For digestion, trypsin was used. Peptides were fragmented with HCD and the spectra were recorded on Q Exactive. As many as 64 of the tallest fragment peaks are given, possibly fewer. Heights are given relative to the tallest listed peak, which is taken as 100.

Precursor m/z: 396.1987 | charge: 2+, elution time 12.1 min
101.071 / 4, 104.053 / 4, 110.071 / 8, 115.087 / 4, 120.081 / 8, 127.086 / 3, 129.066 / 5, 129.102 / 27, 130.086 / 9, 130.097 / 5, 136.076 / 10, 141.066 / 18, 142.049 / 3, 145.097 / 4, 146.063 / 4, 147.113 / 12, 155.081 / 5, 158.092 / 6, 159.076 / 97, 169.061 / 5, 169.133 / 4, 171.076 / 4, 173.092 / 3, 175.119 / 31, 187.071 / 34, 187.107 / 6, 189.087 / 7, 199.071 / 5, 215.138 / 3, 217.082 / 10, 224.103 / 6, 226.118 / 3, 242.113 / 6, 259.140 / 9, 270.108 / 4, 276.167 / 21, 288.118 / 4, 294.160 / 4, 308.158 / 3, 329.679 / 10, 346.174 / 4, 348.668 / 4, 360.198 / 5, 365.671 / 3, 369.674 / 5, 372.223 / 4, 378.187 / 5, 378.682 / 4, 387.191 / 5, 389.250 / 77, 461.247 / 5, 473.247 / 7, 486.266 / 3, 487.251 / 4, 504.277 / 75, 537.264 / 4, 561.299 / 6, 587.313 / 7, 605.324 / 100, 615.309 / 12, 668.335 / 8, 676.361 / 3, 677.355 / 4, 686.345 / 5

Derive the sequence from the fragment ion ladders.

The precursor has m/z 396.1987 and charge 2+, which gives a neutral mass of 790.383 Da.

Stepping through the y ions from the C-terminus, beginning from water plus a proton (19.018):
y1 175.119: +156.101 = R
y2 276.167: +101.048 = T
y3 389.250: +113.083 = L/I
y4 504.277: +115.027 = D
y5 605.324: +101.047 = T
y6 676.361: +71.037 = A
Beyond the last y ion, up to the whole peptide (MH+): 115.03 = D

b series, read from the N-terminus, starting from a proton (1.007):
b(n) 187.071: +186.064 = a gap, perhaps W, or A + D, or E + G
b(n) 288.118: +101.047 = T

Calculated mass 790.382 Da; matched peptide DATDLTR. The mass differences alone cannot distinguish L from I.

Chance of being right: 0.99
Explained peaks: 145.097 [internal-AT-CO], 155.081 [internal-AT-H2O], 158.092 [y1-NH3], 159.076 [a2], 169.061 [b2-H2O], 173.092 [internal-AT], 175.119 [y1], 187.071 [b2], 189.087 [internal-TD-CO], 199.071 [internal-TD-H2O], 215.138 [internal-LT], 217.082 [internal-TD], 259.140 [y2-NH3], 270.108 [b3-H2O], 276.167 [y2], 288.118 [b3], 294.160 [y5-H2O++], 329.679 [y6-H2O++], 372.223 [y3-NH3], 387.191 [precursor-H2O++], 389.250 [y3], 486.266 [y4-H2O], 487.251 [y4-NH3], 504.277 [y4], 587.313 [y5-H2O], 605.324 [y5], 676.361 [y6]